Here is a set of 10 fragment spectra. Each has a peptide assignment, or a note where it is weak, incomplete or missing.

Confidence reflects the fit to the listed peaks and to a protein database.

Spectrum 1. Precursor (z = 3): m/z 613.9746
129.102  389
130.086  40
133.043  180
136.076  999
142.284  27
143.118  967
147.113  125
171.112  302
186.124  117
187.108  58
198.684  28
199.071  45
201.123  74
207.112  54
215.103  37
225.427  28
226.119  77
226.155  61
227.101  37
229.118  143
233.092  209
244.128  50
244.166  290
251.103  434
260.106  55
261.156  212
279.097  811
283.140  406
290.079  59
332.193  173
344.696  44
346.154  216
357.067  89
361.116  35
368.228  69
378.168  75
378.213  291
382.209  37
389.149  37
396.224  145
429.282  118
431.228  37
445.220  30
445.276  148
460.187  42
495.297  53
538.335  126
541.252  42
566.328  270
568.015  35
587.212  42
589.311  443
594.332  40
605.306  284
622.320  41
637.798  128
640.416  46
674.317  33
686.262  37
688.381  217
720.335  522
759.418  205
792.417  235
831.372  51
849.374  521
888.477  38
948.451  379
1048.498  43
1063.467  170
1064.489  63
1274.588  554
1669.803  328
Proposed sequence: AVGD(-h2o)KLPEC(cam)EAVC(cam)GKPK, fairly high
PTMs: dehydration on D4, carbamidomethylation on C9 and carbamidomethylation on C13
Bonds covered: 10 of 16
Precursor neutral mass: 1838.902 Da
Annotated peaks: 129.10: y1-H2O | 130.09: y1-NH3 | 133.04: imm(C(cam)) | 143.12: a2 | 147.11: y1 | 171.11: b2 | 226.16: y2-H2O | 244.17: y2 | 283.14: int. GD(-h2o)K | 332.19: b7++ | 344.70: y6++ | 346.15: int. C(cam)GK | 361.12: int. C(cam)EA | 382.21: int. VGD(-h2o)K | 396.22: int. GD(-h2o)KL | 429.28: y4 | 445.22: int. VC(cam)GK | 460.19: int. C(cam)EAV | 538.34: a6 | 541.25: b10++ | 566.33: b6 | 587.21: int. PEC(cam)EA | 589.31: y5 | 637.80: y11++ | 688.38: y6 | 759.42: y7 | 792.42: b8 | 1048.50: y9 | 1274.59: y11 | 1669.80: y15

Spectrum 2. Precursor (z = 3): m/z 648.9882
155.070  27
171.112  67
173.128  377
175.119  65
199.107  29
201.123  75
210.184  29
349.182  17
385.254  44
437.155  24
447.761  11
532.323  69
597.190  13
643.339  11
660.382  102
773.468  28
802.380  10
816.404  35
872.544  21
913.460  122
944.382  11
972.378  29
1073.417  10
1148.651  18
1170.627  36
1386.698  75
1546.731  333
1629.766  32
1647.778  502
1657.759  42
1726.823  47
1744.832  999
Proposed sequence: SIPTC(cam)TDFEVIQFPLR, carrying a sodium ion in place of a proton (+21.982 Da) at an undetermined site, fairly high
Species: Homo sapiens
Precursor neutral mass: 1943.943 Da
Annotated peaks: 171.11: int. PT-CO | 173.13: a2 | 175.12: y1 | 199.11: int. PT | 201.12: b2 | 385.25: y3 | 532.32: y4 | 597.19: int. PTC(cam)TD(na) | 643.34: y10++ | 660.38: y5 | 773.47: y6 | 872.54: y7 | 944.38: b8 | 1073.42: b9 | 1148.65: y9 | 1386.70: y11 | 1546.73: y12 | 1629.77: y13-H2O | 1647.78: y13 | 1657.76: b14 | 1726.82: y14-H2O | 1744.83: y14

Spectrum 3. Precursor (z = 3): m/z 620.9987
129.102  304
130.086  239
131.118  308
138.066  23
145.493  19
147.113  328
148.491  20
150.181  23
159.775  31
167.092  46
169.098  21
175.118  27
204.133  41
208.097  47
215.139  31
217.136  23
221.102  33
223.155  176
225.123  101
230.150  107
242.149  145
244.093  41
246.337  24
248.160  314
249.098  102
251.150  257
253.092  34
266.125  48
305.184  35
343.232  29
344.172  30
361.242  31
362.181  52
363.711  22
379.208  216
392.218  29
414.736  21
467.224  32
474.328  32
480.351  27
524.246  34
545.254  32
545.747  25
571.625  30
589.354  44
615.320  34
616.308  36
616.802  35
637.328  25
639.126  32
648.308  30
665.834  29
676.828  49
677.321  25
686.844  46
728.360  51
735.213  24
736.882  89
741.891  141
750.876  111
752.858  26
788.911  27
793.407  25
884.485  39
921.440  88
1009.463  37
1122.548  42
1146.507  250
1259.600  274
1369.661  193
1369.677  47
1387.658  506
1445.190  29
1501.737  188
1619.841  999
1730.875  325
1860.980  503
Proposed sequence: LQHLENELTH(cam)DIITK, very low; else LQHLENE(cam)LTHDIITK, very low; else LQHLE(cam)NELTHDIITK, very low
Precursor neutral mass: 1859.974 Da
Annotated peaks (top candidate): 129.10: y1-H2O | 130.09: y1-NH3 | 147.11: y1 | 215.14: int. LT | 223.16: int. HL-CO | 225.12: b2-NH3 | 230.15: y2-H2O | 242.15: b2 | 244.09: int. EN | 248.16: y2 | 251.15: int. HL | 266.13: int. QH | 343.23: y3-H2O | 361.24: y3 | 362.18: b3-NH3 | 379.21: b3 | 392.22: y6++ | 474.33: y4 | 524.25: int. LTH(cam)D | 589.35: y5 | 615.32: prec-NH3+++ | 676.83: y11-NH3++ | 741.89: y12++ | 750.88: b12++ | 884.49: y7 | 1369.66: b11-H2O | 1369.68: y11 | 1387.66: b11 | 1619.84: y13 | 1730.88: y14-NH3 | 1860.98: prec

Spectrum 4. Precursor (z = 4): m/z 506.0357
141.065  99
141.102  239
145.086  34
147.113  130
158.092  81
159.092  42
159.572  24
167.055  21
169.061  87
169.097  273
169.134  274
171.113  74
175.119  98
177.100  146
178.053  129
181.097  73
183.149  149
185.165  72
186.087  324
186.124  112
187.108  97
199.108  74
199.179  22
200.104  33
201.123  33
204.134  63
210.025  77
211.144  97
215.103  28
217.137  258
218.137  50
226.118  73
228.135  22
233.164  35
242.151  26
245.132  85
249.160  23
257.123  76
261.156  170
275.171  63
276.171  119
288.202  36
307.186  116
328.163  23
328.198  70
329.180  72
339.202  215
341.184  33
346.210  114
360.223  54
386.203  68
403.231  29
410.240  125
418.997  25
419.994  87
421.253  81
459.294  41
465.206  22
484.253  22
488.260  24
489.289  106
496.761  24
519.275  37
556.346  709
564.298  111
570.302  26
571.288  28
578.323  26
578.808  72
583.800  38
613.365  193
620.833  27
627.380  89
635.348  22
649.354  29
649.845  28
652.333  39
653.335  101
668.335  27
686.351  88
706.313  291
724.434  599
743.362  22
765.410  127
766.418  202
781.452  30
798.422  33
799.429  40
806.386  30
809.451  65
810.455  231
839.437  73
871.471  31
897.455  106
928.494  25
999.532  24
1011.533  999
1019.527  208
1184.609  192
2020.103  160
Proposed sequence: ANAGKPK(cam)DPTFIPAPIQAK, very low; else ANAGK(cam)PKDPTFIPAPIQAK, very low; else ANAGKPKD(cam)PTFIPAPIQAK, very low
Precursor neutral mass: 2020.114 Da
Annotated peaks (top candidate): 147.11: y1 | 158.09: a2 | 169.06: b2-NH3 | 186.09: b2 | 201.12: y2-NH3 | 257.12: b3 | 328.20: y3-H2O | 329.18: y3-NH3 | 339.20: int. PIQ | 346.21: y3 | 410.24: int. APIQ | 459.29: y4 | 519.28: b10++ | 556.35: y5 | 583.80: b11-H2O++ | 627.38: y6 | 649.35: b12++ | 724.43: y7 | 781.45: y14-H2O++ | 839.44: b8 | 1019.53: b10-H2O | 1184.61: b11

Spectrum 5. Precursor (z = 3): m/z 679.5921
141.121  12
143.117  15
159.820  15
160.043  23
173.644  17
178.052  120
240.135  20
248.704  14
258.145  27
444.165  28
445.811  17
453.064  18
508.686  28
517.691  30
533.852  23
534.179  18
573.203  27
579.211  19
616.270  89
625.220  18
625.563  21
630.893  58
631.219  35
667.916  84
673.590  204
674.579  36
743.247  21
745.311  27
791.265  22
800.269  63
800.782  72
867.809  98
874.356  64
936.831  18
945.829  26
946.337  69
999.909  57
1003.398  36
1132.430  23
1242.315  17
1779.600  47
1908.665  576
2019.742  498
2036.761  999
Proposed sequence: SQREDEEEEEGENYQK with a calcium ion in place of two protons (+37.947 Da) (unlocalised), fairly high
Species: Homo sapiens
Precursor neutral mass: 2035.754 Da
Annotated peaks: 258.15: y2-NH3 | 444.17: y7-H2O++ | 508.69: y8-H2O++ | 517.69: y8++ | 573.20: y9-H2O++ | 616.27: b5 | 673.59: prec-H2O+++ | 743.25: b12++ | 745.31: b6 | 791.27: b13-H2O++ | 800.27: b13++ | 874.36: b7 | 936.83: b15-H2O++ | 945.83: b15++ | 1003.40: b8 | 1132.43: b9 | 2036.76: prec

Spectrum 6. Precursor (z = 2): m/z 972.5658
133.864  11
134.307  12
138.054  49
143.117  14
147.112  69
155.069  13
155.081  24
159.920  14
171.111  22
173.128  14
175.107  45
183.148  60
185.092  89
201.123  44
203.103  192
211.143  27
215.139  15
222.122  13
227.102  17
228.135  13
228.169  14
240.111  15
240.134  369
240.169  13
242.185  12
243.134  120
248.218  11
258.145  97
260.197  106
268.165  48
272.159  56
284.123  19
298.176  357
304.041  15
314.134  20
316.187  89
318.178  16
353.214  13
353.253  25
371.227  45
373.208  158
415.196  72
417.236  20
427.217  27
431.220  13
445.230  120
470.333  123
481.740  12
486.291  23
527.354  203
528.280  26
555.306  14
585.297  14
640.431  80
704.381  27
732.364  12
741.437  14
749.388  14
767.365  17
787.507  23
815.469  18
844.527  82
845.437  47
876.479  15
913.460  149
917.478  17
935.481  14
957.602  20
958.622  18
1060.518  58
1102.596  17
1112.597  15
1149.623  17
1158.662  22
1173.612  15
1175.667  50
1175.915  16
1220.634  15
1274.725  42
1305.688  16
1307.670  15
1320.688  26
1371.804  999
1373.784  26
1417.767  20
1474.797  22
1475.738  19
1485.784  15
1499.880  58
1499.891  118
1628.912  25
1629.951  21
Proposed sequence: TTIEKPVW(diox)LGFLGPIIK, fairly high
PTMs: dioxidation on W8
Bonds covered: 14 of 16
Species: Homo sapiens
Precursor neutral mass: 1943.117 Da
Annotated peaks: 143.12: int. LG-CO | 147.11: y1 | 155.08: int. GP | 171.11: int. LG | 175.11: a2 | 183.15: int. PI-CO | 185.09: b2-H2O | 203.10: b2 | 211.14: int. PI | 215.14: int. TI | 240.13: int. EK-H2O | 242.19: y2-H2O | 243.13: int. IE | 258.15: int. EK | 260.20: y2 | 268.17: int. LGP | 298.18: b3-H2O | 316.19: b3 | 318.18: int. LGF | 353.21: int. IEK-H2O | 371.23: int. IEK | 415.20: int. PVW(diox) | 417.24: a4 | 427.22: b4-H2O | 445.23: b4 | 470.33: y4 | 527.35: y5 | 528.28: int. PVW(diox)L | 555.31: b5-H2O | 640.43: y6 | 787.51: y7 | 844.53: y8 | 957.60: y9 | 1158.66: y10-NH3 | 1175.67: y10 | 1274.73: y11 | 1371.80: y12 | 1417.77: b12 | 1474.80: b13 | 1499.89: y13 | 1628.91: y14

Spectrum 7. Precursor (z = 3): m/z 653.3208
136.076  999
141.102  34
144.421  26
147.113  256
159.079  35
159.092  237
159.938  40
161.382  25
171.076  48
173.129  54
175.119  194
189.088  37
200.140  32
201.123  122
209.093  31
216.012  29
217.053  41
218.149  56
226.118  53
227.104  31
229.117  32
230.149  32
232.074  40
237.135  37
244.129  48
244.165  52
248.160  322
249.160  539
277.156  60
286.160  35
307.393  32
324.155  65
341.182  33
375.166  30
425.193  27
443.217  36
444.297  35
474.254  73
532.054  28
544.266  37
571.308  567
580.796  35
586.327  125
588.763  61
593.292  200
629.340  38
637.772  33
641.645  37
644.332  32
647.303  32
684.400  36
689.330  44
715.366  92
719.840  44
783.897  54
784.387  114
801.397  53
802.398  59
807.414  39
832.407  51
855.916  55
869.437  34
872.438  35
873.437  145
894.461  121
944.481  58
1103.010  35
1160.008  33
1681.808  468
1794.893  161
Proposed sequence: unidentified
Precursor neutral mass: 1956.941 Da

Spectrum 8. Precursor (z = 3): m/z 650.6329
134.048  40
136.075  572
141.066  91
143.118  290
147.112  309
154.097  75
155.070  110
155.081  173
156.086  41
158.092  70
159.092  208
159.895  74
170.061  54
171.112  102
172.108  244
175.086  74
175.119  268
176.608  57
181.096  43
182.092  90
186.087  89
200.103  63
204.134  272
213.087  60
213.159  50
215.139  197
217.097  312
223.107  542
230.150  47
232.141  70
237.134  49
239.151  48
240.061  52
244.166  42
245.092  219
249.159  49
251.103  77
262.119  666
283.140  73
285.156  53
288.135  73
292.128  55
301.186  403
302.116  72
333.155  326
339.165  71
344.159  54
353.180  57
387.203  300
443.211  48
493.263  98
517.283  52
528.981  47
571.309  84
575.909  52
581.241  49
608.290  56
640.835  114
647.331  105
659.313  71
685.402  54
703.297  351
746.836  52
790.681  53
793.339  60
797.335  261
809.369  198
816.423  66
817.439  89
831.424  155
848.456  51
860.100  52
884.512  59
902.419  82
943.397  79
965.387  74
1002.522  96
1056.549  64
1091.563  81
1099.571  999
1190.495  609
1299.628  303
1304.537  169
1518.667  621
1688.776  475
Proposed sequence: FNAVLTNPQGDYDTSTGK, carrying a sodium ion in place of a proton (+21.982 Da) at an undetermined site, fairly high
Species: Homo sapiens
Precursor neutral mass: 1948.877 Da
Annotated peaks: 136.08: imm(Y) | 147.11: y1 | 204.13: y2 | 245.09: b2-NH3 | 262.12: b2 | 283.14: int. PQG | 285.16: int. NAV | 333.16: b3 | 493.26: y5 | 703.30: y13++ | 793.34: y7 | 809.37: y15++ | 965.39: y9 | 1190.50: y11 | 1304.54: y12 | 1518.67: y14 | 1688.78: y16

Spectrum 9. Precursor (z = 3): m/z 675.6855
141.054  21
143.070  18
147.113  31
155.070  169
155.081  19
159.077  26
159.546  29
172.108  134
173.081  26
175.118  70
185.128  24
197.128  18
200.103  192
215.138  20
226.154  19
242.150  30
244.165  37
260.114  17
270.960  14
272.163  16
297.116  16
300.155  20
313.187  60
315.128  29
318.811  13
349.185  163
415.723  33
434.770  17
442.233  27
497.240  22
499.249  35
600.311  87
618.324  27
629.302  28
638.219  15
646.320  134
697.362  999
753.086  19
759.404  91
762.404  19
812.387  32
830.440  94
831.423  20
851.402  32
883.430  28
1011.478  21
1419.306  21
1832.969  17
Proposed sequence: (cam)-AALEGFLAALQADPPQAER, medium
Precursor neutral mass: 2024.035 Da
Annotated peaks: 172.11: a2 | 175.12: y1 | 185.13: int. AL | 200.10: b2 | 242.15: int. LQ | 300.16: int. LEG | 313.19: b3 | 315.13: int. QAD | 349.19: y6++ | 442.23: b4 | 497.24: y9-H2O++ | 499.25: b5 | 600.31: y5 | 618.32: a6 | 646.32: b6 | 697.36: y6 | 759.40: b7 | 812.39: y7 | 830.44: b8 | 883.43: y8 | 1011.48: y9

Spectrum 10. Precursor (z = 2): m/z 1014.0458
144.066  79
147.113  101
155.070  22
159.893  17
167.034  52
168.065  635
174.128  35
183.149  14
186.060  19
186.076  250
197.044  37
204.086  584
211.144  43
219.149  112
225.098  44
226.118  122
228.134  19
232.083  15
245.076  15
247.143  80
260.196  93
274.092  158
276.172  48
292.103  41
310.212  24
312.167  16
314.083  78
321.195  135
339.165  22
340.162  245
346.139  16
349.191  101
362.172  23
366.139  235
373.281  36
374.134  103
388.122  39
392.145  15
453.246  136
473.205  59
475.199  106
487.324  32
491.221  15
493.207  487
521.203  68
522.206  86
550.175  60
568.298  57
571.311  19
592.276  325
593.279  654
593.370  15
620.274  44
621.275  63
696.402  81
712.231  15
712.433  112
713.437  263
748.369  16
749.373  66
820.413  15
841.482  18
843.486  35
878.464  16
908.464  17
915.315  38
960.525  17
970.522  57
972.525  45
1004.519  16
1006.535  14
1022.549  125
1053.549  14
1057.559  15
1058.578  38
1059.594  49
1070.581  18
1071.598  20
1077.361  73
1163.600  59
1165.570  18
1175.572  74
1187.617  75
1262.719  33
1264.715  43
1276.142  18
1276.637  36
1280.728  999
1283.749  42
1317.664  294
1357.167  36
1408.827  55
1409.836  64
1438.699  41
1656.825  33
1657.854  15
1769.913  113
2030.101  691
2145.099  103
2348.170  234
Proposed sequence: unidentified
Precursor neutral mass: 2026.077 Da

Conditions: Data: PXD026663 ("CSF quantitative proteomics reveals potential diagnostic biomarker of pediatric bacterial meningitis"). Source organism: Homo sapiens. Label-free proteomics of cerebrospinal fluid from children with bacterial meningitis, viral meningitis and non-infected hospital controls. The aim is to find proteins that distinguish bacterial meningitis from the other groups as diagnostic biomarkers. The proteins had been digested by trypsin. The spectra were recorded on Q Exactive. Fragment peaks have been charge-reduced to 1+ wherever their charge could be determined.